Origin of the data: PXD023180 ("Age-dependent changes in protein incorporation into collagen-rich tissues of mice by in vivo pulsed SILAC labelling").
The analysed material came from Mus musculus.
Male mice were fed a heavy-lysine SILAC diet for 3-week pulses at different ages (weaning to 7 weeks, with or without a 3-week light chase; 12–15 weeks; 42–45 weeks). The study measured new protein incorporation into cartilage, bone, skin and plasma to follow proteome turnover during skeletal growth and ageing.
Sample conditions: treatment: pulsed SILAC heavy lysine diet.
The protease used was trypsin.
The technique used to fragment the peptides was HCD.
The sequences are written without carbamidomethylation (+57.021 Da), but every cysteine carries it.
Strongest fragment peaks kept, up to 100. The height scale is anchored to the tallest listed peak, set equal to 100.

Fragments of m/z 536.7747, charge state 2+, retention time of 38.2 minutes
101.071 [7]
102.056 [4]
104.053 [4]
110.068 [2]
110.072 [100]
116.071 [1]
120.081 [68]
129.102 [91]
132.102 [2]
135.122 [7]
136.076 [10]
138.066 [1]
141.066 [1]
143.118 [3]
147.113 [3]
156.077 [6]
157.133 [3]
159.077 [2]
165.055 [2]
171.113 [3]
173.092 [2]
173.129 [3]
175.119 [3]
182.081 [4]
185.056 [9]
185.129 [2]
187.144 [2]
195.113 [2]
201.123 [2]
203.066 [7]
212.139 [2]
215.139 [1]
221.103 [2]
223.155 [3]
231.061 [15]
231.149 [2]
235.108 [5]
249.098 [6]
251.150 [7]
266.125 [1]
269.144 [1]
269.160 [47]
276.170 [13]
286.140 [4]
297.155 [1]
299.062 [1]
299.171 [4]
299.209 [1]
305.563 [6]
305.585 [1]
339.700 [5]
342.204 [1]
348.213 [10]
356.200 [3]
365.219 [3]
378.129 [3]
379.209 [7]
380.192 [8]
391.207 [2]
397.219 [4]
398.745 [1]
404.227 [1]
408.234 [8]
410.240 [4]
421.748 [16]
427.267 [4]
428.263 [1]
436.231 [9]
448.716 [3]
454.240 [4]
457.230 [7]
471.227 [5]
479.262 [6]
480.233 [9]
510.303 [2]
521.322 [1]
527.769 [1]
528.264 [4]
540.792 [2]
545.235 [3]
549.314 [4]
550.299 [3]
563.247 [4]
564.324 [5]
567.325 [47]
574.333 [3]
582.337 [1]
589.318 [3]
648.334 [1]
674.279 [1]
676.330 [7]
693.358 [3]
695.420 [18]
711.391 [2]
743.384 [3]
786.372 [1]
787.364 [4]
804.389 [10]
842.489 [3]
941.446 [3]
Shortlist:
#1 DDFKGLQHL 99%
PTMs: none
Molecular formula: C48H73N13O15
Monoisotopic mass: 1071.5349 Da
Error: -0.1 ppm
Matched intensity: 62%
Backbone bonds with an ion: 8 of 8
Protein match: Biglycan (Bgn, P28653)
Position in protein: 109-117
Taxon: Mus musculus
Cleavage: one end was not made by the enzyme
Marked peaks:
Imm-Q: 101.071
Imm-H: 110.072
Imm-F: 120.081
y1: 132.102
int(GL-28): 143.118
int(GL): 171.113
a2: 203.066
b2: 231.061
y2-18: 251.150
int(QH): 266.125
y2: 269.160
int(FK): 276.170
int(GLQ): 299.171
int(KGL): 299.209
y6-17^2+: 339.700
y6^2+: 348.213
b3: 378.129
y3-18: 379.209
y3-17: 380.192
y3: 397.219
y7^2+: 421.748
int(KGLQ): 427.267
int(KGLQ) iso1: 428.263
int(GLQH): 436.231
b8^2+: 471.227
y8^2+: 479.262
y4: 510.303
precursor-18^2+: 527.769
precursor-17^2+: 528.264
b5-18: 545.235
y5-17: 550.299
b5: 563.247
y5: 567.325
a6: 648.334
b6: 676.330
y6: 695.420
b7-18: 786.372
b7-17: 787.364
b7: 804.389
y7: 842.489
b8: 941.446